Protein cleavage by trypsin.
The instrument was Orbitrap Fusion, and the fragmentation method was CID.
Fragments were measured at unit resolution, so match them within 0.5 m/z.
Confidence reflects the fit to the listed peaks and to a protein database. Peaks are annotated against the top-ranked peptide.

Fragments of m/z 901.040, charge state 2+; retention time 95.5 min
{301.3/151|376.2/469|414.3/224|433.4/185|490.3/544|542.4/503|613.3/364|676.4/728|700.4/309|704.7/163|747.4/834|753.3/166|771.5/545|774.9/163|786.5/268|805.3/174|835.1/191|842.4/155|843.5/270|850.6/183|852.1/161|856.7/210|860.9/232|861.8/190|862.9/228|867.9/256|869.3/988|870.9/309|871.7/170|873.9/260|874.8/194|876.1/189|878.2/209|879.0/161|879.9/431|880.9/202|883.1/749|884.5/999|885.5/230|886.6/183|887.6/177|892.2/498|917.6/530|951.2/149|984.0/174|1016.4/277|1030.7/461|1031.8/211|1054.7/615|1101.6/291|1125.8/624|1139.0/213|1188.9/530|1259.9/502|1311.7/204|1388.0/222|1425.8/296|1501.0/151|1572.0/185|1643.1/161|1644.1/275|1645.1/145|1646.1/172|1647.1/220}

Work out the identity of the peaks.
884.5,b7
747.4,y5
676.4,y4
1125.8,b9
1054.7,b8
771.5,b6
490.3,y3
917.6,y6
1188.9,y9
542.4,b3
1259.9,y10
892.2,p-18^2
376.2,y1
1030.7,y7
613.3,b4
700.4,b5
1425.8,b12
1101.6,y8
885.5,b7 M+1
414.3,b2
1031.8,y7 M+1
1311.7,b10
433.4,y2
301.3,b1
1501.0,y12

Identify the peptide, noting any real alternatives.
[TMT6plex]-ALQASALK[Acetyl]AWGGK[TMT6plex] (prob. 99%)

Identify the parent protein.
Fructose-bisphosphate aldolase A (ALDOA, P04075), residues 305 to 317.

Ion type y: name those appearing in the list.
y1, y2, y3, y4, y5, y6, y7, y8, y9, y10 and y12.